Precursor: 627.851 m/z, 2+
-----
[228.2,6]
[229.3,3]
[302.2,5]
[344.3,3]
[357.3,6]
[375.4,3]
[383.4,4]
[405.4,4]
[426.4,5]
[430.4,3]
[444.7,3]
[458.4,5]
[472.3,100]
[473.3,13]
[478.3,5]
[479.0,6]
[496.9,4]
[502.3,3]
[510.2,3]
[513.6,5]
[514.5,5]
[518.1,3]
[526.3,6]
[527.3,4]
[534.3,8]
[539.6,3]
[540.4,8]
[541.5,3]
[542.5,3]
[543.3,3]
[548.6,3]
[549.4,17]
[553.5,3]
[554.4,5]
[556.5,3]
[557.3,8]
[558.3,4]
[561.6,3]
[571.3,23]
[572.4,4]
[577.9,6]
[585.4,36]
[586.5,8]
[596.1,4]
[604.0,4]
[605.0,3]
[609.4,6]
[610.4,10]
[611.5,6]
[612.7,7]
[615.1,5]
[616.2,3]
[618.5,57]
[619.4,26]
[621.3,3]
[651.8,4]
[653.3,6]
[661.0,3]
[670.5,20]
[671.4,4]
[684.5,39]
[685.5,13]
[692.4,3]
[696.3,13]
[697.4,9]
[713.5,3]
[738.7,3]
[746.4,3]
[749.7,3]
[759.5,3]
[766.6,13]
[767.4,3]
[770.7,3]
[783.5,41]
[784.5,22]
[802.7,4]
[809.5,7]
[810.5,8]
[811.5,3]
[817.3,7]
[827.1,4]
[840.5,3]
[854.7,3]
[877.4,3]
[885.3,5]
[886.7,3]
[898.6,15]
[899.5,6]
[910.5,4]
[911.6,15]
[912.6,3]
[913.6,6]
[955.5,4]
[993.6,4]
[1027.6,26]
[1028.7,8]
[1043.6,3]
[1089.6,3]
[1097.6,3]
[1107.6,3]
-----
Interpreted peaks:
y4: 472.3
y5 +I: 585.4
y6 +V: 684.5
y8 +DV: 898.6
y9 +E: 1027.6
b2 +IN: 228.2
b5 +EDV: 571.3
b6 +V: 670.5
b9 +IPL: 993.6
y7-NH3: 766.6
b6-NH3: 653.3
y7 or b7: 783.5
parent-H2O 2+: 618.5
y4 iso1: 473.3
b5 iso1: 572.4
y5 iso1: 586.5
b6 iso1: 671.4
y6 iso1: 685.5
y7-NH3 iso1: 767.4
y8 iso1: 899.5
y9 iso1: 1028.7
Call: INEDVVIPLDK
Probability correct: 99%
Close rivals: nothing close
Chemical formula: C56H95N13O19 | Intensity explained: 52% | Bond coverage: 6 of 10

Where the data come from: Species listed for the study: Bathymodiolus thermophilus and Bathymodiolus azoricus. The sample: material: gill tissue. Proteins were proteolysed with trypsin. Fragment m/z values are accurate only to about 0.5.